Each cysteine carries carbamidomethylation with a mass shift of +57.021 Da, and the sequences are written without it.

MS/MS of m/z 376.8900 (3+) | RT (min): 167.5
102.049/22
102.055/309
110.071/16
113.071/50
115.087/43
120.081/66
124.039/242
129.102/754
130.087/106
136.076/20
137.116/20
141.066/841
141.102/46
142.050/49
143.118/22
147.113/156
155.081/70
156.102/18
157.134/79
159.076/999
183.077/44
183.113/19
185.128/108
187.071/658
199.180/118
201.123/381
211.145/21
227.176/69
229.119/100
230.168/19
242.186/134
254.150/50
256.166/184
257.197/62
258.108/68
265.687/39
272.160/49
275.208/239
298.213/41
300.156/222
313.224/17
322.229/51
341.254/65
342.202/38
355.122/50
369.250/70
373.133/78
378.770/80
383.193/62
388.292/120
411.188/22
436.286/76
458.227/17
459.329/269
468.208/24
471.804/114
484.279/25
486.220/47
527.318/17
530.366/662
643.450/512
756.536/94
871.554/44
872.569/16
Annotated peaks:
| m/z | ion |
|---|---|
| 147.113 | y1 |
| 275.208 | y2 |
| 388.292 | y3 |
| 459.329 | y4 |
| 230.168 | y4(2+) |
| 530.366 | y5 |
| 265.687 | y5(2+) |
| 643.450 | y6 |
| 322.229 | y6(2+) |
| 756.536 | y7 |
| 378.770 | y7(2+) |
| 871.554 | y8 |
| 436.286 | y8(2+) |
| 471.804 | y9(2+) |
| 187.071 | b2 |
| 258.108 | b3 |
| 373.133 | b4 |
| 486.220 | b5 |
| 129.102 | y1-18 |
| 130.087 | y1-17 |
| 257.197 | y2-18 |
| 527.318 | y10-18(2+) |
| 355.122 | b4-18 |
| 468.208 | b5-18 |
| 159.076 | a2 |
| 458.227 | a5 |
| 157.134 | internal-LA-28 |
| 185.128 | internal-LA |
| 199.180 | internal-IL-28 |
| 201.123 | internal-DI-28 |
| 227.176 | internal-IL |
| 229.119 | internal-DI |
| 242.186 | internal-LK |
| 256.166 | internal-LAA |
| 298.213 | internal-ILA |
| 300.156 | internal-ADI |
| 313.224 | internal-ALK |
| 342.202 | internal-DIL |
| 369.250 | internal-ILAA |
| 102.055 | imm(E) |
Matches:
- GEADILAALKK (good, 90%)
Mods: none; Molecular formula: C50H89N13O16; Monoisotopic mass: 1127.6550 Da; Precursor mass error: -6.1 ppm; Backbone bonds with an ion: 9 of 10; Organism: Homo sapiens; Neutral mass: 1127.648 Da; Order not shown by the fragments: G1-E2

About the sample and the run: In terms of species, the sample is from Homo sapiens. Sample details: material: formalin-fixed paraffin-embedded tumor tissue; clinical group: diffuse large B-cell lymphoma; mixed: patient tumor and super-SILAC cell line standard; extract: tryptic peptides, strong anion exchange fractionation. Enzyme: trypsin. Dissociation method: HCD.